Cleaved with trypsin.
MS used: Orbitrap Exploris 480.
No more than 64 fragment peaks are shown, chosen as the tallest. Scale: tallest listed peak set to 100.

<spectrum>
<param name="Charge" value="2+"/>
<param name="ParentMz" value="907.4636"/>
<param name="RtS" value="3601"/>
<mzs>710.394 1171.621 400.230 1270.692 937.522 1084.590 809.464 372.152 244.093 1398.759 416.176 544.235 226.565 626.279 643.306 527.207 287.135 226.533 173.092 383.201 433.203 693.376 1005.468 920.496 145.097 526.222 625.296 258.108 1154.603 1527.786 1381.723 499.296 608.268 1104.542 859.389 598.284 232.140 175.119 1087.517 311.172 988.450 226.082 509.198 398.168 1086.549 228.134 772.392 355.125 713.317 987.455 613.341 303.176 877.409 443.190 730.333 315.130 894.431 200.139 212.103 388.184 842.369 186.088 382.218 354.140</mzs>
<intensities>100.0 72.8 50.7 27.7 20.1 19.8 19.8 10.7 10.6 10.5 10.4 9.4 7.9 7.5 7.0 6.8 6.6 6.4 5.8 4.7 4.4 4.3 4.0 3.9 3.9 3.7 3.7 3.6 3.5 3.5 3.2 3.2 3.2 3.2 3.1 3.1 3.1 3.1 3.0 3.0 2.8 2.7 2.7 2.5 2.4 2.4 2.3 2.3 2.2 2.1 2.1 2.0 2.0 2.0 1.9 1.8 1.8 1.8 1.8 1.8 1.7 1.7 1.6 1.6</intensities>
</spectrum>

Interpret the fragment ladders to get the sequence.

For the precursor at m/z 907.4636 in charge state 2+, the neutral mass is 1812.913 Da.

From the C-terminus, the y series, with water plus one proton (19.018) as its origin:
y1 175.119: +156.101 = R
y2 232.140: +57.021 = G
y3 303.176: +71.036 = A
y4 400.230: +97.054 = P
y5 499.296: +99.066 = V
y6 613.341: +114.045 = N
y7 710.394: +97.053 = P
y8 809.464: +99.070 = V
y9 937.522: +128.058 = Q
y10 1084.590: +147.068 = F
y11 1171.621: +87.031 = S
y12 1270.692: +99.071 = V
y13 1398.759: +128.067 = Q
y14 1527.786: +129.027 = E
MH+ - last y ion: 286.13 = unidentified residues

Take a proton (1.007) as the start and read the b series from the N-terminus:
b2 173.092: +172.085 = a gap that fits A + T (order open)
b3 287.135: +114.043 = N
b4 416.176: +129.041 = E
b5 544.235: +128.059 = Q
b6 643.306: +99.071 = V
b7 730.333: +87.027 = S
b8 877.409: +147.076 = F
b9 1005.468: +128.059 = Q
b10 1104.542: +99.074 = V

The steps fix [gap 172.085]NEQVSFQVPNVPAGR, where a mass stands for residues that they leave open.

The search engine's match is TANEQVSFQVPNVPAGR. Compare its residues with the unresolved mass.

172.085 Da is TA, whose residues add up to 172.085.
The whole peptide comes to 1812.912 Da, against 1812.913 measured.

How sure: 99%
Peak identities:
145.097: a2
173.092: b2
175.119: y1
186.088: internal AN
200.139: internal QV-CO
212.103: internal PN
226.082: internal NE-H2O
228.134: internal QV
232.140: y2
244.093: internal NE
258.108: internal EQ
287.135: b3
303.176: y3
311.172: internal VPN
315.130: internal ANE
354.140: internal NEQ-H2O
372.152: internal NEQ
382.218: y4-H2O
383.201: y4-NH3
388.184: a4
398.168: b4-H2O
400.230: y4
416.176: b4
443.190: internal ANEQ
499.296: y5
526.222: b5-H2O
527.207: b5-NH3
544.235: b5
613.341: y6
625.296: b6-H2O
626.279: b6-NH3
643.306: b6
693.376: y7-NH3
710.394: y7
713.317: b7-NH3
730.333: b7
809.464: y8
859.389: b8-H2O
877.409: b8
920.496: y9-NH3
937.522: y9
987.455: b9-H2O
1005.468: b9
1084.590: y10
1087.517: b10-NH3
1104.542: b10
1154.603: y11-NH3
1171.621: y11
1270.692: y12
1381.723: y13-NH3
1398.759: y13
1527.786: y14